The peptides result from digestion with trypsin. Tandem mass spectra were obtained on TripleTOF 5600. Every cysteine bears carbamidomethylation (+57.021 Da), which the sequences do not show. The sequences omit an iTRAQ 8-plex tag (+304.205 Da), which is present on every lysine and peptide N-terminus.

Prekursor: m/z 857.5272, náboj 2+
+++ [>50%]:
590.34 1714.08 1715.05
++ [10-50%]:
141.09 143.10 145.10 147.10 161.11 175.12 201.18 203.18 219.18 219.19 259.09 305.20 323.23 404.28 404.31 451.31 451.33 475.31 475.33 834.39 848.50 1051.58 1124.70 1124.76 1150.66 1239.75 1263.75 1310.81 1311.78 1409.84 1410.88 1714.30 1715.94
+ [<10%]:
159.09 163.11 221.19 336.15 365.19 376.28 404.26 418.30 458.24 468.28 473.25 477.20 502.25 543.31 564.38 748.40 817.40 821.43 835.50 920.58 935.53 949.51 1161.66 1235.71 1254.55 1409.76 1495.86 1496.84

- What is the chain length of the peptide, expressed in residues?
  It has 11 residues.

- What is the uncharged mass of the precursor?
  By the relation M = (m/z − 1.00728) × 2, M is 1713.040 Da.

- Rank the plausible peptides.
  {"VAN[+0.9840]GFLSGVLK": "99%"}

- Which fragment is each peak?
  b3+ 590.34
b1+ 404.28
y8+ 1124.70
y9+ 1239.75
b10+ 1263.75
precursor-H2O++ 848.50
b8+ 1051.58
b2+ 475.31
b9+ 1150.66
y5++ 404.26

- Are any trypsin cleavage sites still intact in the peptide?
  Missed cleavages: none.

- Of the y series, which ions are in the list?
  y5, y8 and y9.

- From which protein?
  Senescence domain-containing protein (Ahy_Scaffold1g107119, A0A444WUM3), residues 335 to 345.

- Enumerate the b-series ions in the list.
  b1, b2, b3, b8, b9 and b10.